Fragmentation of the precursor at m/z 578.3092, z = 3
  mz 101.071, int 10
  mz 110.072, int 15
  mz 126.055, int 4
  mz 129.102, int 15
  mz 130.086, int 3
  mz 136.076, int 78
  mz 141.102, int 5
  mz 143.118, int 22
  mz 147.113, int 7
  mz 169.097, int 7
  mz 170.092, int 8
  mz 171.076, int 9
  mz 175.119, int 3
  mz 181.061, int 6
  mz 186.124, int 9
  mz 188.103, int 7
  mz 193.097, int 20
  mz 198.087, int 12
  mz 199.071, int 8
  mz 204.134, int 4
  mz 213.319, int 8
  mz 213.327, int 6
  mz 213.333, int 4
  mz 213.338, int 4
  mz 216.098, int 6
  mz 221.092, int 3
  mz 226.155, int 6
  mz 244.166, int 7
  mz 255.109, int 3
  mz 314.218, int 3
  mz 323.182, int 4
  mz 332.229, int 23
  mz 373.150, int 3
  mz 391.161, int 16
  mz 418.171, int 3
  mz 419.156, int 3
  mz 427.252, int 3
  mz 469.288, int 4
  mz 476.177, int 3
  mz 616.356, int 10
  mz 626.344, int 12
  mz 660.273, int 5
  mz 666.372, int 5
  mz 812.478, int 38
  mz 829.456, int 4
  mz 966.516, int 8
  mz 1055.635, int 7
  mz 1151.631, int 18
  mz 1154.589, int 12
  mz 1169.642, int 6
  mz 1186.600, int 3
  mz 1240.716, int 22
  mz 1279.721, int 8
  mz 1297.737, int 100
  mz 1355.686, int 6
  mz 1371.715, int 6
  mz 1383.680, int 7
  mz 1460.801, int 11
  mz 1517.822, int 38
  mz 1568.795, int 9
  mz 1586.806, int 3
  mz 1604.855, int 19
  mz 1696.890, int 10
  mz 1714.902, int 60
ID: QSGYGGQTKPIFHK(+57.02)K (90%)
Modified residues: carbamidomethylation on K14; Formula: C78H121N23O22; Calculated mass: 1731.9057 Da; Precursor error: +0.1 ppm; Bonds covered: 10 of 14; Source protein: 60S ribosomal protein L44-like (LOC104219623, A0A1U7VKU7); Residues: 70-84; Observed mass: 1731.906 Da; Residues whose order the peaks leave open: G6-Q7, T8-I11
Fragment annotation:
  mz 101.071, int 10, ion a1
  mz 110.072, int 15, ion Imm-H
  mz 126.055, int 4, ion ?
  mz 129.102, int 15, ion y1-H2O
  mz 130.086, int 3, ion y1-NH3
  mz 136.076, int 78, ion Imm-Y
  mz 141.102, int 5, ion ?
  mz 143.118, int 22, ion ?
  mz 147.113, int 7, ion y1
  mz 169.097, int 7, ion ?
  mz 170.092, int 8, ion ?
  mz 171.076, int 9, ion ?
  mz 175.119, int 3, ion ?
  mz 181.061, int 6, ion ?
  mz 186.124, int 9, ion ?
  mz 188.103, int 7, ion a2
  mz 193.097, int 20, ion internal GY-CO
  mz 198.087, int 12, ion b2-H2O
  mz 199.071, int 8, ion b2-NH3
  mz 204.134, int 4, ion ?
  mz 213.319, int 8, ion ?
  mz 213.327, int 6, ion ?
  mz 213.333, int 4, ion ?
  mz 213.338, int 4, ion ?
  mz 216.098, int 6, ion b2
  mz 221.092, int 3, ion internal GY
  mz 226.155, int 6, ion internal KP
  mz 244.166, int 7, ion ?
  mz 255.109, int 3, ion b3-H2O
  mz 314.218, int 3, ion y2-H2O
  mz 323.182, int 4, ion internal HK(+57.02)
  mz 332.229, int 23, ion y2
  mz 373.150, int 3, ion ?
  mz 391.161, int 16, ion ?
  mz 418.171, int 3, ion b4-H2O
  mz 419.156, int 3, ion b4-NH3
  mz 427.252, int 3, ion ?
  mz 469.288, int 4, ion y3
  mz 476.177, int 3, ion b5-NH3
  mz 616.356, int 10, ion y4
  mz 626.344, int 12, ion ?
  mz 660.273, int 5, ion b7-H2O
  mz 666.372, int 5, ion ?
  mz 812.478, int 38, ion ?
  mz 829.456, int 4, ion ?
  mz 966.516, int 8, ion ?
  mz 1055.635, int 7, ion y8
  mz 1151.631, int 18, ion ?
  mz 1154.589, int 12, ion ?
  mz 1169.642, int 6, ion ?
  mz 1186.600, int 3, ion ?
  mz 1240.716, int 22, ion y10
  mz 1279.721, int 8, ion y11-H2O
  mz 1297.737, int 100, ion y11
  mz 1355.686, int 6, ion ?
  mz 1371.715, int 6, ion ?
  mz 1383.680, int 7, ion b13-H2O
  mz 1460.801, int 11, ion y12
  mz 1517.822, int 38, ion y13
  mz 1568.795, int 9, ion b14-H2O
  mz 1586.806, int 3, ion b14
  mz 1604.855, int 19, ion y14
  mz 1696.890, int 10, ion ?
  mz 1714.902, int 60, ion ?

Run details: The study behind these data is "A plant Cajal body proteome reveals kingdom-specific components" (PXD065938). The sample was prepared from Nicotiana benthamiana. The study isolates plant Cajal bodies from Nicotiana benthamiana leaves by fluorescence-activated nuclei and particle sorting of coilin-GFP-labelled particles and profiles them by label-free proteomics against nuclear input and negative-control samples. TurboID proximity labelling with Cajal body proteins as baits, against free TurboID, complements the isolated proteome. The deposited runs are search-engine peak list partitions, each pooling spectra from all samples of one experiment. Experimental condition: material: leaf; extract: streptavidin-enriched biotinylated proteins; treatment: biotin labelling; method: Q Exactive HF, top7; pooled peak list. Proteins were subjected to digestion with trypsin. Fragments with a clear isotope pattern were recalculated as singly charged ions.